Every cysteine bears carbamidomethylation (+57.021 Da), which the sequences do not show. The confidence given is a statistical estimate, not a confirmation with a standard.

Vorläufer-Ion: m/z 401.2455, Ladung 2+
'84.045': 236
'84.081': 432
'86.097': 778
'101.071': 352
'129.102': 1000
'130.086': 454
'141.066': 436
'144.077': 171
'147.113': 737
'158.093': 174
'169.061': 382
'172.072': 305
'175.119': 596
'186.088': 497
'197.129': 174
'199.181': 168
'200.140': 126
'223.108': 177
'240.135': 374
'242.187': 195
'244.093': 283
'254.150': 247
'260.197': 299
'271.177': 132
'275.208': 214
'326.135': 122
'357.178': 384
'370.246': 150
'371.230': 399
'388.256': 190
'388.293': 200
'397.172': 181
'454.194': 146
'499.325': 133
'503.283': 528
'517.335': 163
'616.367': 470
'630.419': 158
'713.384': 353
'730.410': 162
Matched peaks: imm(K-NH3) 84.08 | imm(L/I) 86.10 | y1-H2O 129.10 | y1-NH3 130.09 | y1 147.11 | b2 200.14 | int. ALN[Deamidated]G 357.18 | b4 370.25 | y5 503.28
Ranking:
* KAVALN[Deamidated]GK, 98%
Modifications: deamidation on N6
Monoisotopic mass: 800.4756 Da
Mass error: +1.1 ppm
Share of listed intensity explained: 36%
Backbone bonds with an ion: 4 of 7
Measured neutral mass: 800.476 Da
Order not fixed by the main ion series: K1-A2, L5-G7

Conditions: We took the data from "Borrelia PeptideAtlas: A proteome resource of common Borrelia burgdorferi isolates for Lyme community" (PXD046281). Taxon: Borreliella burgdorferi. Sample conditions: run type: fraction series; strain: B31-5A4; extract: total proteome, high pH reversed-phase fractionation; fraction: fraction 8.